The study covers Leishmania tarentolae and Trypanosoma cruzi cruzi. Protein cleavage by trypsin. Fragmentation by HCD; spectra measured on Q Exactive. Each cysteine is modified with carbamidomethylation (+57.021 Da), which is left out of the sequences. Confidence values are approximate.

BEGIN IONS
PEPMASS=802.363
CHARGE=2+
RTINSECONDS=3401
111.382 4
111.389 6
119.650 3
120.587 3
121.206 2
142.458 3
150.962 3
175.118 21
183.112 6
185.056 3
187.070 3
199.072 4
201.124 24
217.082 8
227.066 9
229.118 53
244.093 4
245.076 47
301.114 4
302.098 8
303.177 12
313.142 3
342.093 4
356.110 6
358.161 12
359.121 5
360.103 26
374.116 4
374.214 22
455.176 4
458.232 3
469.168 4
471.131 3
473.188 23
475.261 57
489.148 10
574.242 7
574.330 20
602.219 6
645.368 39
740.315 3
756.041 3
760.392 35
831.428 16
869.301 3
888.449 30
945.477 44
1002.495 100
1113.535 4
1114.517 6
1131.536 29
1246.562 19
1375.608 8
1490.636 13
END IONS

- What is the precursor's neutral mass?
  First m/z − 1.00728, then × 2: 1602.711 Da.

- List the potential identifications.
  IDEDEGGGADAVTAQR [99%]

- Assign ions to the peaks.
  {"175.118": "y1+", "187.070": "int(EG)", "201.124": "a2+", "217.082": "int(DE-CO)", "227.066": "int(DE-H2O)", "229.118": "b2+", "244.093": "int(EGG)", "245.076": "int(DE)", "301.114": "int(EGGG)", "302.098": "int(DEG)", "303.177": "y2+", "342.093": "int(DED-H2O)", "356.110": "int(EDE-H2O)", "358.161": "b3+", "359.121": "int(DEGG)", "360.103": "int(DED)", "374.116": "int(EDE)", "374.214": "y3+", "455.176": "b4-H2O+", "458.232": "y4-NH3+", "473.188": "b4+", "475.261": "y4+", "489.148": "int(DEDE)", "574.330": "y5+", "645.368": "y6+", "760.392": "y7+", "831.428": "y8+", "888.449": "y9+", "945.477": "y10+", "1002.495": "y11+", "1113.535": "y12-H2O+", "1114.517": "y12-NH3+", "1131.536": "y12+", "1246.562": "y13+", "1375.608": "y14+", "1490.636": "y15+"}

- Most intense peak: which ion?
  The peak at m/z 1002.495 comes from y11+, that is, the last 11 residues (GGGADAVTAQR), charge 1+.